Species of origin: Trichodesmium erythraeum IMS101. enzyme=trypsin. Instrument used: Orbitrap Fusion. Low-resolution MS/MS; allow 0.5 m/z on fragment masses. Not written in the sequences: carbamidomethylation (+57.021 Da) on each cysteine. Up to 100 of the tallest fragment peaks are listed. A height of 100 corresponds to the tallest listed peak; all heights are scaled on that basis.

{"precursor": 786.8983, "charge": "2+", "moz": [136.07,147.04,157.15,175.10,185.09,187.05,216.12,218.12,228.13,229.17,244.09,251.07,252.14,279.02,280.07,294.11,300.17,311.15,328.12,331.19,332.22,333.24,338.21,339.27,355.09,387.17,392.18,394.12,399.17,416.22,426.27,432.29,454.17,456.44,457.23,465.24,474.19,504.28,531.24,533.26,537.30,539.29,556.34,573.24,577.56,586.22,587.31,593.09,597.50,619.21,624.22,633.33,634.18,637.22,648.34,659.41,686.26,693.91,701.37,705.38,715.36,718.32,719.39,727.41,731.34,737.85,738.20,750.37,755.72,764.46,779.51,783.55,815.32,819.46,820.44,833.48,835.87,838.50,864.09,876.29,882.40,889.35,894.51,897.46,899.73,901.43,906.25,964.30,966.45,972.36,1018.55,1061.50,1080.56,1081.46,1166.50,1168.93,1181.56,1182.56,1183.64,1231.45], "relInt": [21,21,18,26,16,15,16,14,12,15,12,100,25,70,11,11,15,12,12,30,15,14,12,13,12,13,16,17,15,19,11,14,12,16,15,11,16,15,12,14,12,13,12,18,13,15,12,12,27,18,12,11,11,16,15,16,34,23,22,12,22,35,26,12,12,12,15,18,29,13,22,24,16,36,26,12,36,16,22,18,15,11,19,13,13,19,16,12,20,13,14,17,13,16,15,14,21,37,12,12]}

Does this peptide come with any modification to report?
No reportable modification.

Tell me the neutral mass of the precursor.
1571.782 Da [(m/z − 1.00728) × 2].

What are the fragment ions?
147.04 y1 | 218.12 y2 | 331.19 y3 | 432.29 y4 | 533.26 y5 | 718.32 y7 | 819.46 y8 | 966.45 y9 | 1080.56 y11 | 1181.56 y12 | 279.02 b2 | 392.18 b3 | 701.37 y7-NH3 | 251.07 a2 | 136.07 Y immonium

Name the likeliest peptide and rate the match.
#1 DYLTGGFTANTTLAK (0.99)

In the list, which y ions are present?
y1, y2, y3, y4, y5, y7, y8, y9, y11 and y12.

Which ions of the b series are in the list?
b2 and b3.

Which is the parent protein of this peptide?
Ribulose bisphosphate carboxylase large chain (cbbL, Q10WH6), residues 269 to 283 (not unique: other genes encoding it, 1).

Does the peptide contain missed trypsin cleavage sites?
No missed cleavages.